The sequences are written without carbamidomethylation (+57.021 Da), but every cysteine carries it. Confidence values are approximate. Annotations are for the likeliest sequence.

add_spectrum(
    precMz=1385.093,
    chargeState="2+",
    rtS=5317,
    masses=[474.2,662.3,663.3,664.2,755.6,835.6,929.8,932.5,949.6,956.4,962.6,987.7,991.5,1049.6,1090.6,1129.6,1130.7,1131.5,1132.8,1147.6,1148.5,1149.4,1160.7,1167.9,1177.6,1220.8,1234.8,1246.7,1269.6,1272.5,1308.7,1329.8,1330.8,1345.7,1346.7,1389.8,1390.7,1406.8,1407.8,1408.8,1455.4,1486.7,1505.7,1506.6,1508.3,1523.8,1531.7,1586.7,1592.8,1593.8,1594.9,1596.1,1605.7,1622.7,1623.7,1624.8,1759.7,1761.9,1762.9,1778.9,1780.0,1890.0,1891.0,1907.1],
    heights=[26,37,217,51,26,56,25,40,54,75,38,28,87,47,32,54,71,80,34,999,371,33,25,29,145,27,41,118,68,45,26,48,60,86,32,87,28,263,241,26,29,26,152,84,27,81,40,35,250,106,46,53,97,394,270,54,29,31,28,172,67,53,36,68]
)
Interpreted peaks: 663.3: y6, 949.6: y9, 1147.6: y11, 1246.7: y12, 1406.8: y13, 1592.8: y15, 1778.9: y16, 991.5: b8, 1177.6: b9, 1523.8: b12, 1622.7: b13, 932.5: y9-17, 1129.6: y11-18, 1389.8: y13-17, 1761.9: y16-17, 1890.0: y17-17, 474.2: b4-17, 1345.7: b11-18, 1605.7: b13-17, 1505.7: y14 or b12-18, 664.2: y6 13C, 1148.5: y11 13C, 1390.7: y13-17 13C, 1407.8: y13 13C, 1593.8: y15 13C, 1623.7: b13 13C, 1762.9: y16-17 13C, 1780.0: y16 13C, 1891.0: y17-17 13C
Peptide: KSDCGEWQWSVCVPTNGDCGLGTR (confidence 0.90)
Mods: only the fixed ones
Intensity explained: 75%
Species: Gallus gallus
Neutral mass: 2768.171 Da
Order not fixed by the main ion series: K1-Q8, S10-V11, P14-T15, N16-D18, C19-R24

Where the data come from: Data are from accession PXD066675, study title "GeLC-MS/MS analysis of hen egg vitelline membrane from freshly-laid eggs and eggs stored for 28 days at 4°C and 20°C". Origin (species): Gallus gallus. The study asks how the proteome of the hen egg vitelline membrane changes during 28 days of egg storage at 4 °C and at 20 °C. Membranes from freshly laid eggs and from stored eggs were pooled (six pools of four eggs per condition) and analysed by label-free GeLC-MS/MS in technical triplicate. Sample details: strain: Lohmann Tradition laying hens; material: egg vitelline membrane; time: 0 days (freshly laid); treatment: none (freshly laid). Digest: trypsin. Which instrument? LTQ Orbitrap Velos. Fragment masses are of low resolution, good to about 0.5 m/z.